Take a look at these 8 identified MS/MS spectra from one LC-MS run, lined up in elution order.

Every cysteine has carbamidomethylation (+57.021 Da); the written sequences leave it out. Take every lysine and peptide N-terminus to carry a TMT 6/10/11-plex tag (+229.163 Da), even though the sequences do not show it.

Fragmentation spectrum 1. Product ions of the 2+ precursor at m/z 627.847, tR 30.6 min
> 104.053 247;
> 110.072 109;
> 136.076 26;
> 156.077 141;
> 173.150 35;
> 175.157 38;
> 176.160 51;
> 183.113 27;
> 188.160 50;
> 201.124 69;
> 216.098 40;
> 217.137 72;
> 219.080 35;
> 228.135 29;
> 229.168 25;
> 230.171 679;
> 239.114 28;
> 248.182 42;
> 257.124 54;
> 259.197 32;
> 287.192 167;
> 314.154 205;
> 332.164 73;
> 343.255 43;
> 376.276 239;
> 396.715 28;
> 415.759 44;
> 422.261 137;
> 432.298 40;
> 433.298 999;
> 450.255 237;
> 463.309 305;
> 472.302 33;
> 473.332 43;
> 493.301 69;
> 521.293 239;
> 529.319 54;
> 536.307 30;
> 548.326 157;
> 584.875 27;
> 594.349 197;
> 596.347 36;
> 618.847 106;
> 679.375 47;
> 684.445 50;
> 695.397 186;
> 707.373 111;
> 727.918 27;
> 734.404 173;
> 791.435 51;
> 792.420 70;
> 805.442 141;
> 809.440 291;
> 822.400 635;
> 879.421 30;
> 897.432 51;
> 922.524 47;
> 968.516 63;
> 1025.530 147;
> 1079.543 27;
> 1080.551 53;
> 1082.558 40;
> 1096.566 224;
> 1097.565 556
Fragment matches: 376.276 = y1 +K | 433.298 = y2 +G | 548.326 = y3 +D | 734.404 = y4 +W | 805.442 = y5 +A | 287.192 = b1 +G | 450.255 = b2 +Y | 521.293 = b3 +A | 707.373 = b4 +W | 822.400 = b5 +D | 879.421 = b6 +G | 259.197 = a1 | 422.261 = a2 | 493.301 = a3 | 679.375 = a4 | 618.847 = prec-H2O 2+ | 136.076 = imm(Y) | 230.171 = intact tag
Match: GYAWDGK
Posterior probability: 99%

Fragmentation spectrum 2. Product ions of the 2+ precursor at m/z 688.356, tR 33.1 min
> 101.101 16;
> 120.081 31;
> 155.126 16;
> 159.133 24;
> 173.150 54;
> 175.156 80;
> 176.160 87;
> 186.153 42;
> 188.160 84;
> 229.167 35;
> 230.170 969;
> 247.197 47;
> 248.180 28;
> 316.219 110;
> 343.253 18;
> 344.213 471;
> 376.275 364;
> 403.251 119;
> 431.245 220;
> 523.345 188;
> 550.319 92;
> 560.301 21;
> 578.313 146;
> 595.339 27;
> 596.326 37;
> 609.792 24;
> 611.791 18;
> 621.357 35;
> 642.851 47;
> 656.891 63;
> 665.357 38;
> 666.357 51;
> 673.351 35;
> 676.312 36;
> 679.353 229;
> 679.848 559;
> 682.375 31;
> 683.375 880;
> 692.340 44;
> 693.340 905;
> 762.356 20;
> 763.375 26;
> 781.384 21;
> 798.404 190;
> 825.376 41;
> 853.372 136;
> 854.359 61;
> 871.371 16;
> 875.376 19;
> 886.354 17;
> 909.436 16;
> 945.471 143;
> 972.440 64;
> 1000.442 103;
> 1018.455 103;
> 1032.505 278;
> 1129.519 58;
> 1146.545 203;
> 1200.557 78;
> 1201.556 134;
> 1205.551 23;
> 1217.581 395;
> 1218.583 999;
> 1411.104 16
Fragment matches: 376.275 = y1 +K | 523.345 = y2 +F | 683.375 = y3 +C | 798.404 = y4 +D | 945.471 = y5 +F | 1032.505 = y6 +S | 344.213 = b1 +N | 431.245 = b2 +S | 578.313 = b3 +F | 693.340 = b4 +D | 853.372 = b5 +C | 1000.442 = b6 +F | 560.301 = b3-H2O | 676.312 = b4-NH3 | 316.219 = a1 | 403.251 = a2 | 550.319 = a3 | 825.376 = a5 | 972.440 = a6 | 679.353 = prec-H2O 2+ | 679.848 = prec-NH3 2+ | 120.081 = imm(F) | 230.170 = intact tag
Match: NSFDCFK
Posterior probability: 99%

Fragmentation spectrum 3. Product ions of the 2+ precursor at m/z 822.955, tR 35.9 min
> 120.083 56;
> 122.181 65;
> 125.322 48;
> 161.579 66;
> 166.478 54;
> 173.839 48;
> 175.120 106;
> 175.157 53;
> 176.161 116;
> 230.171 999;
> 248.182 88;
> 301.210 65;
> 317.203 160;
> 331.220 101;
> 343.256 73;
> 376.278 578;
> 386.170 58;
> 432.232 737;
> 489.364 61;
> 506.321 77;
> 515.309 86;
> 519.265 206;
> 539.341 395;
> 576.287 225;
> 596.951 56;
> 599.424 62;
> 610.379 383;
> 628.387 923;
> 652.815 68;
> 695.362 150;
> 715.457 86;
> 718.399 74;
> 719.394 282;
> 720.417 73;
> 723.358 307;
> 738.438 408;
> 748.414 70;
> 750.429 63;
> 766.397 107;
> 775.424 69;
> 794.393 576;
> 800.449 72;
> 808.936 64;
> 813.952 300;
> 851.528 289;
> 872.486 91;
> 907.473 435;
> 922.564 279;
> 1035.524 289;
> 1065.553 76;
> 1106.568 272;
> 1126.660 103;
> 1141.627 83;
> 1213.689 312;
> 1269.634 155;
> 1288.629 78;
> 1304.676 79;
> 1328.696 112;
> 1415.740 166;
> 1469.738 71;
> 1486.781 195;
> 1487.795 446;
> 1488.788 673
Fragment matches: 376.278 = y1 +K | 539.341 = y2 +Y | 610.379 = y3 +A | 738.438 = y4 +Q | 851.528 = y5 +I | 922.564 = y6 +A | 1126.660 = y8 +GF | 1213.689 = y9 +S | 1328.696 = y10 +D | 317.203 = b1 +S | 432.232 = b2 +D | 519.265 = b3 +S | 576.287 = b4 +G | 723.358 = b5 +F | 794.393 = b6 +A | 907.473 = b7 +I | 1035.524 = b8 +Q | 1106.568 = b9 +A | 1269.634 = b10 +Y | 695.362 = a5 | 766.397 = a6 | 813.952 = prec-H2O 2+ | 120.083 = imm(F) | 230.171 = intact tag
Match: SDSGFAIQAYK
Posterior probability: 99%

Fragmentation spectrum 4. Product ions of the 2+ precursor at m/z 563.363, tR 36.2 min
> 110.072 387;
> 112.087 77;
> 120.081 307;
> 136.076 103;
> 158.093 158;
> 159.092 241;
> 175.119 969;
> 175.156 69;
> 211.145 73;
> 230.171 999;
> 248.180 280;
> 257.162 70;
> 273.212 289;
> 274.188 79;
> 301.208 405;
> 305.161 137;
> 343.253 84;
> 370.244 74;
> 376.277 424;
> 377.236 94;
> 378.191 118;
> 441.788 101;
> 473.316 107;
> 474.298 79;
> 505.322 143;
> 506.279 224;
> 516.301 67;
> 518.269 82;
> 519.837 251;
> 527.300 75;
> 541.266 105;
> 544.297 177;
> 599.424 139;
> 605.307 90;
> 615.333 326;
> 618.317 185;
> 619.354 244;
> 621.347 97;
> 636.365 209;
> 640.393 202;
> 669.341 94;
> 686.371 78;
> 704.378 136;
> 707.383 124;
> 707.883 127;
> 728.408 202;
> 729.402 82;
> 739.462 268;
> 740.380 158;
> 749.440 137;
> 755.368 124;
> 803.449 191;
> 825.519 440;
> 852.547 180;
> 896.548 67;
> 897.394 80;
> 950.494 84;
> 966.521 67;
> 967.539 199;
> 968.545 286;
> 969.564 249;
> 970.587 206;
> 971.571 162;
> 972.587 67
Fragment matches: 175.119 = y1 +R | 274.188 = y2 +V | 599.424 = y5 +LVL | 825.519 = y7 +PE | 301.208 = b1 +A | 527.300 = b3 +PE | 640.393 = b4 +L | 739.462 = b5 +V | 852.547 = b6 +L | 158.093 = y1-NH3 | 257.162 = y2-NH3 | 370.244 = y3-NH3 | 273.212 = a1 | 112.087 = imm(R-NH3) | 230.171 = intact tag
Match: APELVLVR
Posterior probability: 99%

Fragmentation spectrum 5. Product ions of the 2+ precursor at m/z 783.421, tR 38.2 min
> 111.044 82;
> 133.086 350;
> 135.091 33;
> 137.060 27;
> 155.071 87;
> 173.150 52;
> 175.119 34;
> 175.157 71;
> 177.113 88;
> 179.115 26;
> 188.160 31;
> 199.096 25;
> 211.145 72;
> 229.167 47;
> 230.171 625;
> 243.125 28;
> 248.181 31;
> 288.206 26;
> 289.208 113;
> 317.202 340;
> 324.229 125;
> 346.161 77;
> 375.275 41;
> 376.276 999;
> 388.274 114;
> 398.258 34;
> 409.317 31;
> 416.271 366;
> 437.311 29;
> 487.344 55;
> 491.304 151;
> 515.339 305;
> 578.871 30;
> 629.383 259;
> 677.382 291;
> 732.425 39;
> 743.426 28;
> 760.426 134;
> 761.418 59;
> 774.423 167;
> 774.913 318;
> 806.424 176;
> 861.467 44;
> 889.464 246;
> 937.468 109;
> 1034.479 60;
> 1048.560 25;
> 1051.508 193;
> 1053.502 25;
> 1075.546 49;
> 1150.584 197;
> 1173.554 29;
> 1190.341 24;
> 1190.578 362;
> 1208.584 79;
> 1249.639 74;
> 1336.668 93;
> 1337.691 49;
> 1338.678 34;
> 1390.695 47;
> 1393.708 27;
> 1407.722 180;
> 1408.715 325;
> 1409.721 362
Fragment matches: 376.276 = y1 +K | 491.304 = y2 +D | 677.382 = y3 +W | 806.424 = y4 +E | 937.468 = y5 +M | 1051.508 = y6 +N | 1150.584 = y7 +V | 1249.639 = y8 +V | 317.202 = b1 +S | 416.271 = b2 +V | 515.339 = b3 +V | 629.383 = b4 +N | 760.426 = b5 +M | 889.464 = b6 +E | 1075.546 = b7 +W | 1190.578 = b8 +D | 1034.479 = y6-NH3 | 398.258 = b2-H2O | 1173.554 = b8-NH3 | 289.208 = a1 | 388.274 = a2 | 487.344 = a3 | 732.425 = a5 | 861.467 = a6 | 774.423 = prec-H2O 2+ | 774.913 = prec-NH3 2+ | 230.171 = intact tag
Match: SVVNMEWDK
Posterior probability: 99%

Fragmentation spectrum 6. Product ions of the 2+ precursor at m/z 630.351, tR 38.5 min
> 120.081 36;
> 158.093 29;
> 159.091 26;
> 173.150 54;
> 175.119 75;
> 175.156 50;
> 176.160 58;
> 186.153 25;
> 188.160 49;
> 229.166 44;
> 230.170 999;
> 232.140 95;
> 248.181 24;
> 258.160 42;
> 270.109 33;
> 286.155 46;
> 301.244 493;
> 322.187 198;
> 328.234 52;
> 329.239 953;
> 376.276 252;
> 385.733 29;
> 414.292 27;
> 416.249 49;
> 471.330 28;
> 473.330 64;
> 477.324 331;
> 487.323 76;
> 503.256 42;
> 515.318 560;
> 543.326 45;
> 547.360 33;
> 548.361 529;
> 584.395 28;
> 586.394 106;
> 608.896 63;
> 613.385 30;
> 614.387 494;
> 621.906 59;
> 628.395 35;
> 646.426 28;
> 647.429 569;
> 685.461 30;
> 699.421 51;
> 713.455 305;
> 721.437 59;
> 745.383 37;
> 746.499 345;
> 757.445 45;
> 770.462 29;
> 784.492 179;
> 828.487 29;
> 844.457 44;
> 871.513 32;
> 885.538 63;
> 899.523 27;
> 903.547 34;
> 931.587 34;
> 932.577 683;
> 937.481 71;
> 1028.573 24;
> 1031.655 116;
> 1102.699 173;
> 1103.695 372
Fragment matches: 175.119 = y1 +R | 232.140 = y2 +G | 503.256 = y5 +AAE | 745.383 = y7 +IE | 844.457 = y8 +V | 416.249 = b1 +W | 515.318 = b2 +V | 628.395 = b3 +I | 757.445 = b4 +E | 828.487 = b5 +A | 899.523 = b6 +A | 1028.573 = b7 +E | 158.093 = y1-NH3 | 487.323 = a2 | 159.091 = imm(W) | 230.170 = intact tag
Match: WVIEAAEGR
Posterior probability: 90%
Further peaks fit a co-eluting peptide: VWVVATK/2 at m/z 630.91, with 376.276 = y1 | 477.324 = y2 | 548.361 = y3 | 614.387 = b3 | 647.429 = y4 | 713.455 = b4 | 746.499 = y5 | 784.492 = b5 | 885.538 = b6 | 932.577 = y6

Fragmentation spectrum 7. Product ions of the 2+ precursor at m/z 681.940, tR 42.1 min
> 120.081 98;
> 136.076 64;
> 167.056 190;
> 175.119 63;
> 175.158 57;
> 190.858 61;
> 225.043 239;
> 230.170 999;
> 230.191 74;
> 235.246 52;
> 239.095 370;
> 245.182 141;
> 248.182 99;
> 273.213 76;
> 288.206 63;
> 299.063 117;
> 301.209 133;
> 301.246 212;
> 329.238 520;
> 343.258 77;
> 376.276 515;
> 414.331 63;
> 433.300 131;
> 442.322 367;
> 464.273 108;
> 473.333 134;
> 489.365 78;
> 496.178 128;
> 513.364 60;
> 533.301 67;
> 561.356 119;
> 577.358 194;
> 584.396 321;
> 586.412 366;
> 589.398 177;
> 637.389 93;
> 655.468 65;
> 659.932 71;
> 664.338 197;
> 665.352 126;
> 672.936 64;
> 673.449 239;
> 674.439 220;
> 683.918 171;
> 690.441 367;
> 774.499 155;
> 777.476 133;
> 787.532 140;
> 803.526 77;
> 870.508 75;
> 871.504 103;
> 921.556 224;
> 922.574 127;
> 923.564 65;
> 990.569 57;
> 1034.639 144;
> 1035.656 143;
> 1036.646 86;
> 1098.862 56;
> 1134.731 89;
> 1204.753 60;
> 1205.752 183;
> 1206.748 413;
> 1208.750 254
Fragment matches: 376.276 = y1 +K | 489.365 = y2 +I | 586.412 = y3 +P | 673.449 = y4 +S | 774.499 = y5 +T | 921.556 = y6 +F | 1034.639 = y7 +I | 329.238 = b1 +V | 442.322 = b2 +I | 589.398 = b3 +F | 690.441 = b4 +T | 777.476 = b5 +S | 301.246 = a1 | 414.331 = a2 | 672.936 = prec-H2O 2+ | 120.081 = imm(F) | 230.170 = intact tag
Match: VIFTSPIK
Posterior probability: 99%

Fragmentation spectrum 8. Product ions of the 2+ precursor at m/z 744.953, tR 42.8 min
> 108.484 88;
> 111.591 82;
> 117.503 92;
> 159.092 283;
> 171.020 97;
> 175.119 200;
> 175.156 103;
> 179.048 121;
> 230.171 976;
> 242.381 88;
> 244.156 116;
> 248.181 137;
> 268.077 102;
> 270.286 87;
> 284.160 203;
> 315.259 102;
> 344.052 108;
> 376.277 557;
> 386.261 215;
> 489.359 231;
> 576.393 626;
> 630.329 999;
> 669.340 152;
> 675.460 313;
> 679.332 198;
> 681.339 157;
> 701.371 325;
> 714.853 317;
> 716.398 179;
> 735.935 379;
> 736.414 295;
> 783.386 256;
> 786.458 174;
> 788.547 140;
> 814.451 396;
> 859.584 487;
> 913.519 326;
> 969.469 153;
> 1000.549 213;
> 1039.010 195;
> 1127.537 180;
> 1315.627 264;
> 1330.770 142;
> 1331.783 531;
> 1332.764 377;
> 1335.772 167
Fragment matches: 376.277 = y1 +K | 489.359 = y2 +L | 576.393 = y3 +S | 675.460 = y4 +V | 788.547 = y5 +L | 859.584 = y6 +A | 386.261 = b2 +GV | 630.329 = b4 +ED | 701.371 = b5 +A | 814.451 = b6 +L | 913.519 = b7 +V | 1000.549 = b8 +S | 786.458 = a6 | 230.171 = intact tag
Match: GVEDALVSLK
Posterior probability: 99%

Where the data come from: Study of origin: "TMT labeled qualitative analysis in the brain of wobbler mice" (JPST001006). The sample was taken from Mus musculus. Proteolysis: trypsin. The spectra were recorded on Q Exactive.